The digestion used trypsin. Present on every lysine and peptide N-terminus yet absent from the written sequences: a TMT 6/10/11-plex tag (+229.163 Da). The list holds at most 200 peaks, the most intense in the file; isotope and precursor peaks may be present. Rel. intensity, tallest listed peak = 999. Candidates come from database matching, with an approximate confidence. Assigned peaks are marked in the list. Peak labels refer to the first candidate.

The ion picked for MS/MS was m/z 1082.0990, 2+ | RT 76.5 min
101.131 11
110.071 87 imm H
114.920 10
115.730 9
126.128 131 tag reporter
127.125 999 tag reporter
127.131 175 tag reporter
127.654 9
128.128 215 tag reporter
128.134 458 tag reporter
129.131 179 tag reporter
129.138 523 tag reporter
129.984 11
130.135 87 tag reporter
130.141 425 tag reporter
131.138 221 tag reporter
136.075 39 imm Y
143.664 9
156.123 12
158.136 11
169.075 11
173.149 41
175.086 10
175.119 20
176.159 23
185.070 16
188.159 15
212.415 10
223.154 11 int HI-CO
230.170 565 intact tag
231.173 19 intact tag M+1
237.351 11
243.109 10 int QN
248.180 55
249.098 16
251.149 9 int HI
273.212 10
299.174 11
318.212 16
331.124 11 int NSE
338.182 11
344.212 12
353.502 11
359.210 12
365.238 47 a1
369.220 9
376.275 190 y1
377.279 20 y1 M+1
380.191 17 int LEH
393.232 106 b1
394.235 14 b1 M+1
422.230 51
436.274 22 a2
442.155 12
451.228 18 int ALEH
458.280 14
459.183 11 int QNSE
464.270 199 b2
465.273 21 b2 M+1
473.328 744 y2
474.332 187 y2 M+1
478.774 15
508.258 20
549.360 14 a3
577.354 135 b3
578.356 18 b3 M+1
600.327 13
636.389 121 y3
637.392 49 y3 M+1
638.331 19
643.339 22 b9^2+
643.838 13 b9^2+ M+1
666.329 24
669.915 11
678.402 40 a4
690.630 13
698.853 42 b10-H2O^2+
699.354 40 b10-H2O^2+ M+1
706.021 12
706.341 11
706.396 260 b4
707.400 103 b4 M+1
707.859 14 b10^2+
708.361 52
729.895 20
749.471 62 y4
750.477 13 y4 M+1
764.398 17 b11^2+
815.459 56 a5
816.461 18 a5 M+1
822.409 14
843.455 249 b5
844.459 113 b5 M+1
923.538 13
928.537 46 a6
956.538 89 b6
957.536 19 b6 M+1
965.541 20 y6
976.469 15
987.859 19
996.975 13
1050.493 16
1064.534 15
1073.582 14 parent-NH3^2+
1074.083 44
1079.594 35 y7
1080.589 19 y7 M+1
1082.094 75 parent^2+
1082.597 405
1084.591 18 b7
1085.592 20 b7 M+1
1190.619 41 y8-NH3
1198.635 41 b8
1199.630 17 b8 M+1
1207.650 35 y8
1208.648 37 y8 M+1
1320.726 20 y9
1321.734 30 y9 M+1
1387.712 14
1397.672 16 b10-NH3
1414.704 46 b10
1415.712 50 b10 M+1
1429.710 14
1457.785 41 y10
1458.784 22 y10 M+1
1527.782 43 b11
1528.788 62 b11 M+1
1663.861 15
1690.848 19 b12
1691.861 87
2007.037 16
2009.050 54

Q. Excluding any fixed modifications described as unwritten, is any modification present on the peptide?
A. No, there is none to report.

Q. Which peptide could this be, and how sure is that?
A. YALEHIQNSELYPK - firm, 99%

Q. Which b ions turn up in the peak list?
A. b1, b2, b3, b4, b5, b6, b7, b8, b9, b10, b11 and b12.

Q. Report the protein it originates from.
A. Merozoite surface protein MSA180 (PF3D7_1014100, Q8IJQ4), residues 60 to 73.

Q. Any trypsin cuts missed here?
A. No missed sites.

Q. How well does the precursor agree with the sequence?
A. The mass error is +2.6 ppm, as the calculated m/z is 1082.0962.